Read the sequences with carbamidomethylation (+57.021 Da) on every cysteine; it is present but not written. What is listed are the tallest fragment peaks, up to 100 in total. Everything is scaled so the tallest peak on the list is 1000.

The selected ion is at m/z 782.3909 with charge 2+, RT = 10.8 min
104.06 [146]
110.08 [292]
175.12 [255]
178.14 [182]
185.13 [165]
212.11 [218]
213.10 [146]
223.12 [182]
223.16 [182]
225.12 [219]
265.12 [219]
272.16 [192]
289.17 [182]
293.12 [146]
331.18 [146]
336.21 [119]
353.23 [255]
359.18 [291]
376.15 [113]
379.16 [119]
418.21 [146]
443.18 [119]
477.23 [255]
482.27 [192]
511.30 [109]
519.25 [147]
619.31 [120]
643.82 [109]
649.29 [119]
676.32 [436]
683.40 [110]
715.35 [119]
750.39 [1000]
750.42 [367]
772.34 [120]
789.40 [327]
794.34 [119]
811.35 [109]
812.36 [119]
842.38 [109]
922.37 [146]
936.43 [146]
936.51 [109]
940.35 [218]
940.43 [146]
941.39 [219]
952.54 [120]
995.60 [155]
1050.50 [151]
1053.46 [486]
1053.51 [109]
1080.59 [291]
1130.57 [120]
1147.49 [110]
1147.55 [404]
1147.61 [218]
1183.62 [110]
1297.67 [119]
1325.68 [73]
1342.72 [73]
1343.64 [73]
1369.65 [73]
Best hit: LM[Oxidation]RPNFIGAAGMNR
ID confidence: near certain
PTMs: oxidation on M2; Bond coverage: 9 of 13; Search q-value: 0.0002; Protein: Fumarate reductase iron-sulfur subunit (frdB, O06914); Observed mass: 1562.767 Da; Residues whose order the peaks leave open: L1-R3, G11-M12
Assigned peaks:
| m/z | ion |
|---|---|
| 676.32 | y7 |
| 1147.55 | y11 |
| 789.40 | y8 |
| 359.18 | internal-PNF |
| 1080.59 | b11-64 |
| 175.12 | y1 |
| 353.23 | b3-64 |
| 477.23 | y4 |
| 289.17 | y2 |
| 1050.50 | y10 |
| 619.31 | y6 |
| 952.54 | b9-64 |
| 1130.57 | y11-17 |
| 643.82 | y12-17^2 |
| 936.51 | y9 |
| 1325.68 | b13-64 |

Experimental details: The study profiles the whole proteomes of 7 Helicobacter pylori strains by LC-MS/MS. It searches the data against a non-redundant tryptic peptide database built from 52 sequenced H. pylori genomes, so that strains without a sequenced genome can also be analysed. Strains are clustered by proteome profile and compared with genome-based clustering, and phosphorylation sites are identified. Recorded for this sample: organism: Helicobacter pylori. Digestion was done with trypsin.